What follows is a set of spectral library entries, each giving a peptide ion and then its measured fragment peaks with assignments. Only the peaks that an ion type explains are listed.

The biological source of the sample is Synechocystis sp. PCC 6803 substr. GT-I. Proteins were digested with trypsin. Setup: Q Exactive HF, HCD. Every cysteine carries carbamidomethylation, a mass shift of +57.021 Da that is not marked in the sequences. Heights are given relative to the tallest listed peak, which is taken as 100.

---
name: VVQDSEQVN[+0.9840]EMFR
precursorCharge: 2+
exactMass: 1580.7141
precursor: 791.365
moz: [697.298,171.149,1255.527,782.857,924.426,582.272,1140.500,200.140,683.290,796.363,1383.582,199.145,175.119,680.266,228.134,1053.471,1366.560,244.093,453.227,327.203,460.167,786.356,322.188,120.081]
ab: [100,63,62,48,45,43,42,40,40,40,38,30,28,26,26,23,22,22,21,15,7,7,7,6]
label: ["y5+","a2+","y10+","precursor-NH3++","y7+","y4+","y9+","VQ-CO internal","y11-H2O++","y6+","y11+","b2+","y1+","y5-NH3+","VQ internal","y8+","y11-NH3+","QD internal","y3+","b3+","QDSE internal","b7+","y2+","immonium F"]
Estimated confidence: 99%

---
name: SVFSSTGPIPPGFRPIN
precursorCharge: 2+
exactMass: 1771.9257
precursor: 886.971
moz: [897.494,1107.631,1164.653,880.469,343.198,325.187,1265.702,449.251,187.108,334.176,159.113,800.442,1352.733,183.149,235.108,1439.761,421.207,499.297,648.298,490.229,1147.632,228.134,211.144,555.305,403.198,876.447,591.278,703.389]
ab: [100,28,25,16,13,13,11,10,9,9,8,7,6,6,5,5,4,4,4,4,4,3,3,3,3,3,2,2]
label: ["y8+","y10+","y11+","y8-NH3+","y3+","y3-H2O+","y12+","y8++","b2+","b3+","a2+","y7+","y13+","PI-CO internal","FS internal","y14+","b4+","y4+","b7-H2O+","b5-H2O+","y11-NH3+","y2-H2O+","PI internal","PPGFR internal","b4-H2O+","b9+","b6-H2O+","y6+"]
Estimated confidence: 99%